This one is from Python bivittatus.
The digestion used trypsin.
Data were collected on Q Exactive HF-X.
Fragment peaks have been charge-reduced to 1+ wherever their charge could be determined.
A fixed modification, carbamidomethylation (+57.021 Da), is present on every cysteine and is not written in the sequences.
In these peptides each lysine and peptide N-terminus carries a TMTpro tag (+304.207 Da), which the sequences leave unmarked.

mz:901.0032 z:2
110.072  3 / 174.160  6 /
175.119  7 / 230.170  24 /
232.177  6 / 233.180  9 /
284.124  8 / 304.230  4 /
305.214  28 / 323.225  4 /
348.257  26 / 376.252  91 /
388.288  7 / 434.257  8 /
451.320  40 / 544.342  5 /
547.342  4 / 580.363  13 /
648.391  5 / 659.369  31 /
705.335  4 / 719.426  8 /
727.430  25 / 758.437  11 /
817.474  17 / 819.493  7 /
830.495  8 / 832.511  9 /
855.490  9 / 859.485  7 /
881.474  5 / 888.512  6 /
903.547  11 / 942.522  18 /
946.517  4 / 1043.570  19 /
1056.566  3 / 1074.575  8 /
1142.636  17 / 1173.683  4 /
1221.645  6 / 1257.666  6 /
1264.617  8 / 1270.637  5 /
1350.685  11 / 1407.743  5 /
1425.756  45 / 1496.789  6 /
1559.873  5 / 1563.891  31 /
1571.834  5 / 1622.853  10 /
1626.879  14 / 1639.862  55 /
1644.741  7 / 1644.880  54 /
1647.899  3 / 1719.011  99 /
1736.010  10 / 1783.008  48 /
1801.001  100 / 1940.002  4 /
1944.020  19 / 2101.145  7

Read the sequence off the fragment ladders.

Precursor m/z 901.0032 at 2+ works out to 1799.992 Da neutral mass.

Reading from the C-terminal end, the y series starts at water plus a proton (19.018):
y1 451.320: +432.302 = K(+304.21)
y2 580.363: +129.043 = E
y3 727.430: +147.067 = F
y4 855.490: +128.060 = Q
y5 942.522: +87.032 = S
y6 1043.570: +101.048 = T
y7 1142.636: +99.066 = V
y8 1257.666: +115.030 = D
y10 1425.756: +168.090 = possibly A + P (order not shown)
Subtract the last y ion from the whole peptide (MH+): 375.24 = A with the terminal +304.21

b series from the N-terminal end, starting value H+ (1.007):
b1 376.252: +375.245 = A with the terminal +304.21
b3 544.342: +168.090 = possibly A + P (order not shown)
b4 659.369: +115.027 = D
b5 758.437: +99.068 = V
b6 859.485: +101.048 = T
b7 946.517: +87.032 = S
b8 1074.575: +128.058 = Q
b9 1221.645: +147.070 = F
b10 1350.685: +129.040 = E
How far from the last b ion to MH+ minus water? 432.30 = K(+304.21)

That gives A[168.090]DVTSQFEK; these steps do not settle the rest.

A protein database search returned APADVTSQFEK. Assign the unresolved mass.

- PA: calculated 168.090, observed 168.090
Total: 1799.991 Da calculated, 1799.992 Da from the precursor.

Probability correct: 0.99
Fragment ions: 1801.001 parent; 376.252 b1; 1425.756 y10; 451.320 y1; 659.369 b4; 305.214 cleaved tag; 348.257 a1; 727.430 y3; 1043.570 y6; 942.522 y5; 1142.636 y7; 580.363 y2; 1350.685 b10; 758.437 b5; 855.490 y4; 284.124 internal PAD; 1074.575 b8; 859.485 b6; 1221.645 b9; 1257.666 y8; 544.342 b3; 1407.743 y10-18; 946.517 b7; 1056.566 b8-18